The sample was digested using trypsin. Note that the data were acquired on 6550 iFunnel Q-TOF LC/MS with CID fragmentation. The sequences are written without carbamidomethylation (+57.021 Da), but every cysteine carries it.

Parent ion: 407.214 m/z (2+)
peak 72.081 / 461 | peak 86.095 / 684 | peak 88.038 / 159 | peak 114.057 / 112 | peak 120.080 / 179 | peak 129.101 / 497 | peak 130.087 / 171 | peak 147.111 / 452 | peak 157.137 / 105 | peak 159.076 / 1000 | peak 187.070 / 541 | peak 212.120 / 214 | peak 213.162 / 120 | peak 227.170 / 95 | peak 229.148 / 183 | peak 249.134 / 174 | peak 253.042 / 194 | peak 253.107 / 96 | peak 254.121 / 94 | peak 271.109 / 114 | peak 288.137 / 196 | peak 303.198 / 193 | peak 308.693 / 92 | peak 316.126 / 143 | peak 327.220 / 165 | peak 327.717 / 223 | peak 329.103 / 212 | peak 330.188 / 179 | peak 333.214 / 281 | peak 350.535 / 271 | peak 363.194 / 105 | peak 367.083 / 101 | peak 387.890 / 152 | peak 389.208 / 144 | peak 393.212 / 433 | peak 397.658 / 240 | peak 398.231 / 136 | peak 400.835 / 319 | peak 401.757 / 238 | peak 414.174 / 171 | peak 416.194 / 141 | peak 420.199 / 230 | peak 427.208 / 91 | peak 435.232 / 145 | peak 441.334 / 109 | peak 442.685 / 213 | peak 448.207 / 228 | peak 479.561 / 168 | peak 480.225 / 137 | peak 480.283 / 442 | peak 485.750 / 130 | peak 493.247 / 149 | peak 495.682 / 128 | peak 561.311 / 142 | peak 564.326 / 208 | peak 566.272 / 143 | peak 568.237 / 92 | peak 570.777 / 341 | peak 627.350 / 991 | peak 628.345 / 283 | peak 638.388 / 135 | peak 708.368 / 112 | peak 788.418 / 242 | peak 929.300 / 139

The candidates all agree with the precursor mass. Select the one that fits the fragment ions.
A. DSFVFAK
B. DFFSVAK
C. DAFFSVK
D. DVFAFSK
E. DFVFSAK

C

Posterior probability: 0.90
Fragment annotation: 147.111 [y1], 333.214 [y3], 480.283 [y4], 627.350 [y5], 187.070 [b2], 568.237 [b5], 129.101 [y1-H2O], 130.087 [y1-NH3], 316.126 [b3-H2O], 159.076 [a2], 72.081 [imm V], 88.038 [imm D], 120.080 [imm F]